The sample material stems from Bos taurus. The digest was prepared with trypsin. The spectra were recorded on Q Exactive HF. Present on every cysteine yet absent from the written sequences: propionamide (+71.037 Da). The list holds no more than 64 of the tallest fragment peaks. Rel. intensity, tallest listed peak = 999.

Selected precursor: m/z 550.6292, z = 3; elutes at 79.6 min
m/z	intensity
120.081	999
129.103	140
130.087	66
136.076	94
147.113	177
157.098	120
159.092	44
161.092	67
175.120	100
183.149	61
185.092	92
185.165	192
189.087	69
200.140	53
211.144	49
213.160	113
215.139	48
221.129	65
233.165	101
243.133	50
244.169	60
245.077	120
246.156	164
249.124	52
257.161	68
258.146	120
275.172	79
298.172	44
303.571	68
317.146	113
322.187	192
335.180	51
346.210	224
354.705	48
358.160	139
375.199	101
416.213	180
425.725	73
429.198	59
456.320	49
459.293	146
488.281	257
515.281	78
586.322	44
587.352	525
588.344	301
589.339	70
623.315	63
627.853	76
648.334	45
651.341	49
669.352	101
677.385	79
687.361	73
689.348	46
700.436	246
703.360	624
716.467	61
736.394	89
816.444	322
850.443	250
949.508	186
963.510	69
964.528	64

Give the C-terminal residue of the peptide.
Lysine, i.e. K.

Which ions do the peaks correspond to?
y1 +K 147.113
y2 +Q 275.172
y3 +A 346.210
y4 +L 459.293
y5 +E 588.344
y6 +D 703.360
y7 +L 816.444
y8 +F 963.510
b2 +TS 189.087
b3 +Q 317.146
b4 +V 416.213
b5 +V 515.281
b6 +A 586.322
b7 +T 687.361
y1-H2O 129.103
y1-NH3 130.087
y2-H2O 257.161
y2-NH3 258.146
b7-H2O 669.352
a2 161.092
int. EL-CO 215.139
int. TF-CO 221.129
int. EL 243.133
int. DE 245.077
int. TF 249.124
int. LDE 358.160
int. DELA 429.198
imm. F 120.081

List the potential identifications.
TSQVVATFLDELAQK
Assignment confidence: very strong, 99%

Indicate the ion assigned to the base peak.
At m/z 120.081 the ion is imm. F, which denotes the immonium ion of phenylalanine.